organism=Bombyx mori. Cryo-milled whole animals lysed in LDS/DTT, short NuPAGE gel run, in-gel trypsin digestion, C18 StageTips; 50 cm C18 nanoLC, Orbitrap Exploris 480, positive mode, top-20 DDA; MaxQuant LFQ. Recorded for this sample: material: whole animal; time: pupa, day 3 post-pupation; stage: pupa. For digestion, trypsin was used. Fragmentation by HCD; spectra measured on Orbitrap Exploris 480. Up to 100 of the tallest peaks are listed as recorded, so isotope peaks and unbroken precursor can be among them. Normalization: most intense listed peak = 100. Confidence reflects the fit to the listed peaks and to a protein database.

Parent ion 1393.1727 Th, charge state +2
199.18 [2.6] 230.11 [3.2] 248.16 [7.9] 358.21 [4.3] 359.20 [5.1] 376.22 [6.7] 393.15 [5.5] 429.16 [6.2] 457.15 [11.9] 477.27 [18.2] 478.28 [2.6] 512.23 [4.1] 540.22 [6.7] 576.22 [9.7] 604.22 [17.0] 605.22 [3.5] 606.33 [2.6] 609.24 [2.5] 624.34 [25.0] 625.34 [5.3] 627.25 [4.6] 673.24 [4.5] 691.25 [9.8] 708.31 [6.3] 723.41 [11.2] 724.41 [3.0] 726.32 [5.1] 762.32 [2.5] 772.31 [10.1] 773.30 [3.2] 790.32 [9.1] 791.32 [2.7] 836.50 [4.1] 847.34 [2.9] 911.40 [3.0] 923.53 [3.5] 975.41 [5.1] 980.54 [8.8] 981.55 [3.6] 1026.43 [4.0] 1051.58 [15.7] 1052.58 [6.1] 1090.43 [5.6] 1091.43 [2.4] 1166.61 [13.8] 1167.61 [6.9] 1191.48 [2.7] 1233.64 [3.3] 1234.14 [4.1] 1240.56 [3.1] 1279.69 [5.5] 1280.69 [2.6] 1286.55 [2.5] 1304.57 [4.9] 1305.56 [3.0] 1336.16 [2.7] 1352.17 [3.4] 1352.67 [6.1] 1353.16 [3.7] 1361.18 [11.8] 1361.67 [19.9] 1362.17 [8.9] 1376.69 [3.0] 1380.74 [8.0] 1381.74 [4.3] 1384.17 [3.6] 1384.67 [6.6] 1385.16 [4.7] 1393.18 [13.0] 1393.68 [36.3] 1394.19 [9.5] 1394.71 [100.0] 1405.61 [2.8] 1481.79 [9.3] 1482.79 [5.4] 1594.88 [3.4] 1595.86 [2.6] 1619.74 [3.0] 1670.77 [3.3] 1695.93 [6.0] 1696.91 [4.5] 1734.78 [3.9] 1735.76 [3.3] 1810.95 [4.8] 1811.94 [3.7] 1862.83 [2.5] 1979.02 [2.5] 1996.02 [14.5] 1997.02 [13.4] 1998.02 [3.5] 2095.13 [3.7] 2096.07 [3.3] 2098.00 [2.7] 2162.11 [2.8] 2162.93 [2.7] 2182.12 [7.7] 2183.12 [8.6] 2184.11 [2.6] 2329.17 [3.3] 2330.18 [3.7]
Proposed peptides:
1. DGM[Oxidation]HFSVGQDTLTTIDAGSLVFTQTK: near certain
Formula: C120H189N31O43S | Share of listed intensity explained: 75% | Backbone bonds with an ion: 22 of 25 | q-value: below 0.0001 | Source protein: Hemolin (C4PAW6) | Location: 65-90 | Order taken from the database: D1-M3, T25-K26
Peaks accounted for: 230.11 (internal TQ), 248.16 (y2), 358.21 (y3-H2O), 359.20 (y3-NH3), 376.22 (y3), 393.15 (b4-CH4SO), 429.16 (a4), 457.15 (b4), 477.27 (y4), 540.22 (b5-CH4SO), 576.22 (a5), 604.22 (b5), 605.22 (b5 isotope), 606.33 (y5-H2O), 624.34 (y5), 625.34 (y5 isotope), 627.25 (b6-CH4SO), 673.24 (b6-H2O), 691.25 (b6), 723.41 (y6), 724.41 (y6 isotope), 726.32 (b7-CH4SO), 762.32 (a7), 772.31 (b7-H2O), 790.32 (b7), 791.32 (b7 isotope), 836.50 (y7), 847.34 (b8), 911.40 (b9-CH4SO), 923.53 (y8), 975.41 (b9), 980.54 (y9), 981.55 (y9 isotope), 1026.43 (b10-CH4SO), 1051.58 (y10), 1052.58 (y10 isotope), 1090.43 (b10), 1091.43 (b10 isotope), 1166.61 (y11), 1167.61 (y11 isotope), 1191.48 (b11), 1233.64 (y23 2+), 1234.14 (y23 2+ isotope), 1240.56 (b12-CH4SO), 1279.69 (y12), 1280.69 (y12 isotope), 1286.55 (b12-H2O), 1304.57 (b12), 1305.56 (b12 isotope), 1361.18 (precursor-CH4SO 2+), 1361.67 (precursor-CH4SO 2+ isotope), 1362.17 (precursor-CH4SO 2+ 2nd isotope), 1380.74 (y13), 1381.74 (y13 isotope), 1384.17 (precursor-H2O 2+), 1384.67 (precursor-H2O 2+ isotope), 1385.16 (precursor-H2O 2+ 2nd isotope), 1393.18 (precursor 2+), 1393.68 (precursor 2+ isotope), 1394.19 (precursor 2+ 2nd isotope), 1405.61 (b13), 1481.79 (y14), 1482.79 (y14 isotope), 1594.88 (y15), 1619.74 (b15), 1670.77 (b16-CH4SO), 1695.93 (y16), 1734.78 (b16), 1810.95 (y17), 1862.83 (b18), 1996.02 (y19), 1997.02 (y19 isotope), 1998.02 (y19 2nd isotope), 2182.12 (y21), 2183.12 (y21 isotope), 2184.11 (y21 2nd isotope)